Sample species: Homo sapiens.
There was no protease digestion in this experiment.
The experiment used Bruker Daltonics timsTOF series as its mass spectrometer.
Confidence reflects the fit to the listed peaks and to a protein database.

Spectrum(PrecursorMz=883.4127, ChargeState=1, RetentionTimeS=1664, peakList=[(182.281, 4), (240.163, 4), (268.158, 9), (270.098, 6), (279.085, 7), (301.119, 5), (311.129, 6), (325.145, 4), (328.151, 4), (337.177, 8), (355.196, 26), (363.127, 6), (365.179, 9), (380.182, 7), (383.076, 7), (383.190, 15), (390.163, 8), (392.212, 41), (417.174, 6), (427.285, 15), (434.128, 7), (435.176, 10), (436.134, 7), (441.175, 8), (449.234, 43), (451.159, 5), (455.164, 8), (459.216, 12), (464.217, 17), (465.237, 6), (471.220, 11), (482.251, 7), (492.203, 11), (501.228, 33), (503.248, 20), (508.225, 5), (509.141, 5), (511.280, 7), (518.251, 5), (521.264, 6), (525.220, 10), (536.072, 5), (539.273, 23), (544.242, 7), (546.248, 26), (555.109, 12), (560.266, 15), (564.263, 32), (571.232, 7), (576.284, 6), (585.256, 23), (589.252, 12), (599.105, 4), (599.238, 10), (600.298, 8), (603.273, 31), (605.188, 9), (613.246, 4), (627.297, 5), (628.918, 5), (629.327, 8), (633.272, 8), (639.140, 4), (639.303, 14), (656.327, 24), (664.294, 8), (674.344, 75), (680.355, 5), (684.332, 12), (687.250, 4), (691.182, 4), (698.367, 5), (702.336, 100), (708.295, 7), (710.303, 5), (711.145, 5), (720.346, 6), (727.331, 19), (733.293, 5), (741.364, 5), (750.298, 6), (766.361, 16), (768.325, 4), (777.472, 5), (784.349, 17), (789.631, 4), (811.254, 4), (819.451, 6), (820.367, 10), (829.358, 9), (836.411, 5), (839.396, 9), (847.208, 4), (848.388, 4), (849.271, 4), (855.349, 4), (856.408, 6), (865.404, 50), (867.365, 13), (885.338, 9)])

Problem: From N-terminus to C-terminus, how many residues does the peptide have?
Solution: It has 8 residues.

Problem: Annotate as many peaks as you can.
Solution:
y3 +PIY	392.212
y4 +G	449.234
y5 +D	564.263
y6 +Y	727.331
y7 +G	784.349
b4	435.176
b5 +G	492.203
b6 +P	589.252
b7 +I	702.336
y5-H2O	546.248
b4-H2O	417.174
b6-H2O	571.232
b7-H2O	684.332
a7	674.344
parent-H2O	865.404
int. GPI	268.158
int. DGPI	383.190

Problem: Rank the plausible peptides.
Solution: VGYDGPIY
Match confidence: confident, 99%

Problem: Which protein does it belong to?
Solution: Integrator complex subunit 11 (INTS11, Q5TA45), residues 84 to 91.

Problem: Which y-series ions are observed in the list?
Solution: y3, y4, y5, y6 and y7.

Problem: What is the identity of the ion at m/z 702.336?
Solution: m/z 702.336 = b7; the first 7 residues (VGYDGPI), charge 1+.